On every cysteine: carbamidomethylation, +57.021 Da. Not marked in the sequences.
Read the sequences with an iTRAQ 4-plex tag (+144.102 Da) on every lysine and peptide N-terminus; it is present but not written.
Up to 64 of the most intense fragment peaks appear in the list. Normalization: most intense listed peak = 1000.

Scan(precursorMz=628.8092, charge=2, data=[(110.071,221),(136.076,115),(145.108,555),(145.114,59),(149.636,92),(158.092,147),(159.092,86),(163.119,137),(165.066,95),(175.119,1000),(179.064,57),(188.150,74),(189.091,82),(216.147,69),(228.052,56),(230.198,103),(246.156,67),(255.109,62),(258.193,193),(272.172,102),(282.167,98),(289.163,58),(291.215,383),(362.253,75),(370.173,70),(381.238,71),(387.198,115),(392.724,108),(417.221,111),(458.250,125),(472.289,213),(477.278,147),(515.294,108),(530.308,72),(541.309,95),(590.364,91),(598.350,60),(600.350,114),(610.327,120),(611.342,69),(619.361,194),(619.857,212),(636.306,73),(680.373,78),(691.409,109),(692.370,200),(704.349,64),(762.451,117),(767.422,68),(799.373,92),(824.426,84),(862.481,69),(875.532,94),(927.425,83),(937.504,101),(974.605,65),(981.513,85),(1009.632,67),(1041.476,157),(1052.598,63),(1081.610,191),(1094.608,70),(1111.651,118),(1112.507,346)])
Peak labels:
- 175.12: y1 +R
- 636.31: y5
- 799.37: y6 +Y
- 927.43: y7 +Q
- 1041.48: y8 +N
- 216.15: b1 +A
- 458.25: b3 +NQ
- 158.09: y1-17
- 704.35: b5-18
- 188.15: a1
- 136.08: imm. Y
- 159.09: imm. W
- 145.11: cleaved tag
Candidate sequences:
1. ANQYTWSSR, 99%
Molecular formula: C52[13C]3H81N16[15N]O17 | Monoisotopic mass: 1255.6067 Da | Mass error: -2.3 ppm | Share of listed intensity explained: 31% | Species: Mus musculus | Observed mass: 1255.604 Da | Cleavage: one end was not made by the enzyme | Residues the ladder does not order: T5-S8

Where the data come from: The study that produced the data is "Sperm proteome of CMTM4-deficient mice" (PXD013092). The sample is from Mus musculus. Recorded for this sample: material: sperm; itraq mix: Cmtm4 knockout and wild type. Digestion of the proteins employed trypsin. Acquired on Q Exactive.